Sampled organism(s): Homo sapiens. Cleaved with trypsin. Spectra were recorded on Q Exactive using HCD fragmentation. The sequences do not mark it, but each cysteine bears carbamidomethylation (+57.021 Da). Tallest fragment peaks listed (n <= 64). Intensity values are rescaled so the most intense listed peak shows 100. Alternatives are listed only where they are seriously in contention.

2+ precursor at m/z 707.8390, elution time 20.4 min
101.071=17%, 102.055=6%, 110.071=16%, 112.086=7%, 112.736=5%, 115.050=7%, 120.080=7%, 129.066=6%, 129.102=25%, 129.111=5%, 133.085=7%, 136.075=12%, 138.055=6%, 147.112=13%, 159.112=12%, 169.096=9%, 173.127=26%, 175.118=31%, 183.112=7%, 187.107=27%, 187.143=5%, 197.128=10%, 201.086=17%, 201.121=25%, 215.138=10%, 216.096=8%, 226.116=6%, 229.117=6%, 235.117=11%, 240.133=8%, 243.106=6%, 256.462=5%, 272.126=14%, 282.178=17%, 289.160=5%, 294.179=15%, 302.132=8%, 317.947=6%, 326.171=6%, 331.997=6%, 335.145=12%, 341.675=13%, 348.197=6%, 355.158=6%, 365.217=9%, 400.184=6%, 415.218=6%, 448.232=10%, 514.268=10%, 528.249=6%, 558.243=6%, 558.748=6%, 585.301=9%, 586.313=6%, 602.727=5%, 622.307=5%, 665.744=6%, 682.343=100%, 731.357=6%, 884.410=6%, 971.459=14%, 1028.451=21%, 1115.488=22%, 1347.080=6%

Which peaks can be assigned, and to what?
y1 +R at 175.118; y2 +C at 335.145; y3 +L at 448.232; y4 +H at 585.301; y5 +P at 682.343; y7 +SD at 884.410; y9 +GS at 1028.451; y10 +S at 1115.488; y10++ at 558.243; b2 +VS at 187.107; b2-H2O at 169.096; b3-H2O at 282.178; a2 at 159.112; imm. H at 110.071; imm. R-NH3 at 112.086; y10++ isotope at 558.748

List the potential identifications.
  VSLSGSSDPHLCR - very high, 99%

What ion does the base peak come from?
m/z 682.343 is assigned as y5, that is, the last 5 residues (PHLCR), charge 1+.

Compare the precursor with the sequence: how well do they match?
The calculated m/z comes out at 707.8408, for an error of -2.6 ppm.